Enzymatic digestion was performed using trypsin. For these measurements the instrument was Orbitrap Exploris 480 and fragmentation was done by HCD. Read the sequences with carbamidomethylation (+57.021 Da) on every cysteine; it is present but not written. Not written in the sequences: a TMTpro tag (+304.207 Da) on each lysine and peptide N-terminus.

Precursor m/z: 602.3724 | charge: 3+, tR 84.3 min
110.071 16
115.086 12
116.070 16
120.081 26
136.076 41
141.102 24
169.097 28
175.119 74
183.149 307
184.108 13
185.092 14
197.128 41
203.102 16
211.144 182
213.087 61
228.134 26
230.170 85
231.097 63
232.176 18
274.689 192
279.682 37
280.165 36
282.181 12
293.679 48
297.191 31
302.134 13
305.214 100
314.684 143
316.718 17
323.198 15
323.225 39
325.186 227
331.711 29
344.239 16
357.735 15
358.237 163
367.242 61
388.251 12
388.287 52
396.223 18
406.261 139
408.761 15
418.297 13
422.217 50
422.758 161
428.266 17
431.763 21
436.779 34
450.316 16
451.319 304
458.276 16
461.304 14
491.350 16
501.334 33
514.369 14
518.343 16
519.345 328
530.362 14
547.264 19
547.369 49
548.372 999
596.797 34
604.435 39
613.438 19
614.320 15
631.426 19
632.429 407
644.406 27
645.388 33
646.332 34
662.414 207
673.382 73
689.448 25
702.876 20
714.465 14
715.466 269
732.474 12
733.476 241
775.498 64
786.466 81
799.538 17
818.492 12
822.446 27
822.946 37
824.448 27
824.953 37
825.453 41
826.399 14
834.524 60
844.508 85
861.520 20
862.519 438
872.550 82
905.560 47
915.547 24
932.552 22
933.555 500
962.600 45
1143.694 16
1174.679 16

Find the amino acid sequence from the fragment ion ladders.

Precursor m/z = 602.3724, charge = 3+, neutral mass = 1804.095 Da.

y series, read from the C-terminus, starting from water plus a proton (19.018):
y1 451.319: +432.301 = K(+304.21)
y2 548.372: +97.053 = P
y3 662.414: +114.042 = N
y4 775.498: +113.084 = L/I
y5 872.550: +97.052 = P
Last y ion to MH+: 932.55 = a gap that this step does not resolve

b series | from N-terminus | start H+ (1.007):
b1 406.261: +405.254 = T with the terminal +304.21
b2 519.345: +113.084 = L/I
b3 632.429: +113.084 = L/I
b4 733.476: +101.047 = T
b5 862.519: +129.043 = E
b6 933.555: +71.036 = A
b8 1143.694: +210.139 = possibly L/I + P (order not shown)
From the last b ion to the whole peptide (MH+ - H2O): 643.40 = a gap that this step does not resolve

With a calculated mass of 1804.096 Da, TLLTEAPLNPK is the matched peptide. The ladders do not distinguish L from I.

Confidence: secure, 99%
Fragment annotation: 141.102 internal AP-CO; 169.097 internal AP; 183.149 internal PL-CO; 203.102 internal TE-CO; 211.144 internal PL; 213.087 internal TE-H2O; 228.134 internal LN; 231.097 internal TE; 274.689 y2++; 282.181 internal APL; 302.134 internal TEA; 305.214 tag ion; 323.198 y3-NH3++; 325.186 internal PLN; 331.711 y3++; 388.251 y4++; 396.223 internal APLN; 406.261 b1+; 428.266 y5-NH3++; 436.779 y5++; 451.319 y1+; 491.350 a2+; 501.334 b2-H2O+; 519.345 b2+; 530.362 y2-H2O+; 548.372 y2+; 604.435 a3+; 632.429 b3+; 644.406 y3-H2O+; 645.388 y3-NH3+; 662.414 y3+; 715.466 b4-H2O+; 733.476 b4+; 775.498 y4+; 834.524 a5+; 844.508 b5-H2O+; 862.519 b5+; 872.550 y5+; 905.560 a6+; 915.547 b6-H2O+; 933.555 b6+; 1143.694 b8+